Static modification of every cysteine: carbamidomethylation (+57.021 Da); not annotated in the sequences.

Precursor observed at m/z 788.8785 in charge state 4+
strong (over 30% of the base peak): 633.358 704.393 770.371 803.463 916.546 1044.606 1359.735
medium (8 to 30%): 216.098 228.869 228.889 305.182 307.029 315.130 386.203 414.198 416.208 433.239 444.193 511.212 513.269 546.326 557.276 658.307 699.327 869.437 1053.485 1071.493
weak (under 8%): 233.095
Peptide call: AGADVVDAAVDSMSGMTSQPSMGAIVASLQGTK (prob. 99%)
Modifications: none
Error: +0.4 ppm
Matched intensity: 92%
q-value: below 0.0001
Source protein: Pyruvate carboxylase 1 (pyc-1, O17732)
Peaks accounted for: int SQ 216.10, int MT 233.10, y3 305.18, b4 315.13, a5 386.20, b5 414.20, y4 433.24, int QPSM 444.19, b6 513.27, y5 546.33, int PSMGAI 557.28, y6 633.36, b8 699.33, y7 704.39, b9 770.37, y8 803.46, b10 869.44, y9 916.55, y11 1044.61, b12-H2O 1053.49, b12 1071.49, y14 1359.74

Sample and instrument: This sample is of Caenorhabditis elegans origin. Sample details: material: whole animals, neuronal proteins labelled by TurboID; genotype: pan-neuronal pkc-1(A160E) gain of function; pan-neuronal TurboID; time: young adult; extract: streptavidin-enriched proteins, total peptides. Peptides were generated by digestion with trypsin. The instrument in this experiment was Q Exactive HF; ions were fragmented by HCD.